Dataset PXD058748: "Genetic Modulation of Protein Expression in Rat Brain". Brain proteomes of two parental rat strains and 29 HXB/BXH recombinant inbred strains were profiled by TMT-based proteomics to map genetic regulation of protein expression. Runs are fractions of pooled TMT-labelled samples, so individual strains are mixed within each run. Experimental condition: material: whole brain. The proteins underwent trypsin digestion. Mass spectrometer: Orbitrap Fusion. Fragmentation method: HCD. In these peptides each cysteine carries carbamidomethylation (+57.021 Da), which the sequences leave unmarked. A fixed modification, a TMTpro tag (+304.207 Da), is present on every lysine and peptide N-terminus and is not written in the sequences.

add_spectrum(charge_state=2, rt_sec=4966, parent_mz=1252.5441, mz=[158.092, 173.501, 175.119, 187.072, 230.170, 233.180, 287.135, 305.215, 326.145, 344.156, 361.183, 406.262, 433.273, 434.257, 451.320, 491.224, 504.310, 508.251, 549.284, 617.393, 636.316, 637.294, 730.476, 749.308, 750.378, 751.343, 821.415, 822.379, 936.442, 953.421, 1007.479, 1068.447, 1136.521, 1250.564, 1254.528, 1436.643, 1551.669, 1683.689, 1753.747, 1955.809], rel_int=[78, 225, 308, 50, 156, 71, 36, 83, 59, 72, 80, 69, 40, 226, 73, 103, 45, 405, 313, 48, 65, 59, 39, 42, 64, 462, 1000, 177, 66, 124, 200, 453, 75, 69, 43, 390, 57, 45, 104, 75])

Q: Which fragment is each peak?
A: 158.092 is y1-NH3, 175.119 is y1, 187.072 is int DA, 287.135 is y2-NH3, 305.215 is cleaved tag, 344.156 is y3-NH3, 361.183 is y3, 406.262 is a1, 434.257 is b1, 491.224 is y4-NH3, 508.251 is y4, 549.284 is b2, 636.316 is b3, 637.294 is y5, 750.378 is y6, 751.343 is b4, 821.415 is y7, 822.379 is b5, 936.442 is y8, 953.421 is b6, 1007.479 is y9, 1068.447 is b7, 1136.521 is y10, 1250.564 is y11, 1254.528 is b8, 1436.643 is y12, 1551.669 is y13, 1683.689 is b12, 1753.747 is y15, 1955.809 is y17

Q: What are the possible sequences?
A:
- EDSDAMDWNEADALEFGER (99%)

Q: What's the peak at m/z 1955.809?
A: Assignment for m/z 1955.809: y17, i.e. the last 17 residues (SDAMDWNEADALEFGER), charge 1+.

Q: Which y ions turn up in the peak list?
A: y1, y3, y4, y5, y6, y7, y8, y9, y10, y11, y12, y13, y15 and y17.